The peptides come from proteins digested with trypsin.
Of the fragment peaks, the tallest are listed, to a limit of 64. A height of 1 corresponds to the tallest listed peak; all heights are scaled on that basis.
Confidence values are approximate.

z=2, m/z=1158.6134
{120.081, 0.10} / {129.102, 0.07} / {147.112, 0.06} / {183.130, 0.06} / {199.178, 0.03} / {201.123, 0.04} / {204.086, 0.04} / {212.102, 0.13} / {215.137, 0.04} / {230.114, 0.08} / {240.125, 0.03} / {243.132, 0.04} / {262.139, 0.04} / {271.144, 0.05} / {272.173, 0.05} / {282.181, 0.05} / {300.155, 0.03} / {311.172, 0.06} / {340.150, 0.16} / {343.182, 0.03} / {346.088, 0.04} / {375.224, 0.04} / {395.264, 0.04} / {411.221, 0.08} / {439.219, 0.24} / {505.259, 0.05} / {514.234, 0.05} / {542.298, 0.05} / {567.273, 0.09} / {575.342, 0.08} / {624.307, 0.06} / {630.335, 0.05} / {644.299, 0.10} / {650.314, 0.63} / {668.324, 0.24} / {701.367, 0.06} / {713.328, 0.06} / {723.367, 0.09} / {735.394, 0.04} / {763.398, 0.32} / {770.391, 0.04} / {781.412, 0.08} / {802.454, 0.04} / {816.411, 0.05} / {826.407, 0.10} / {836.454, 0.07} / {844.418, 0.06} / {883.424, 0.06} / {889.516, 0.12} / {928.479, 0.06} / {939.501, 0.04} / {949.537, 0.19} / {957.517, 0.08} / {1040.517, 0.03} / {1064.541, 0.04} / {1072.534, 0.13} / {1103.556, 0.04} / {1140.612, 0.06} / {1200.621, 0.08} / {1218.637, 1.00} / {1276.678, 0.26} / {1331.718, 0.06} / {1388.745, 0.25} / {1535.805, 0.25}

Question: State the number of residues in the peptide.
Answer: A total of 21 residues.

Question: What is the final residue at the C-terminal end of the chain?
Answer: Lysine (K).

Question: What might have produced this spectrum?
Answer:
1) [Gln->pyro-Glu]-QVEVQTIFGLPGDFNLSLLDK 99%

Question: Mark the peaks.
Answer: y11 1218.64 | b6-H2O 650.31 | b7-H2O 763.40 | y14 1535.81 | y13 1388.75 | b6 668.32 | b4 439.22 | y8 949.54 | b3 340.15 | QT-H2O internal 212.10 | PGDFNL internal 644.30 | imm(F) 120.08 | b5 567.27 | y5 575.34 | a4 411.22 | b7 781.41 | y11-H2O 1200.62 | QT internal 230.11 | y1-H2O 129.10 | y12 1331.72 | b8 928.48 | y1 147.11 | TI internal 215.14 | y2 262.14 | y3 375.22 | y7 802.45 | y10-H2O 1103.56 | y17++ 939.50 | LS internal 201.12

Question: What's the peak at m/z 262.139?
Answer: m/z 262.139: y2, the last 2 residues (DK), charge 1+.

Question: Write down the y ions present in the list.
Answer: y1, y2, y3, y5, y7, y8, y11, y12, y13, y14 and y17.

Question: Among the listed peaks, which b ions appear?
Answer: b3, b4, b5, b6, b7 and b8.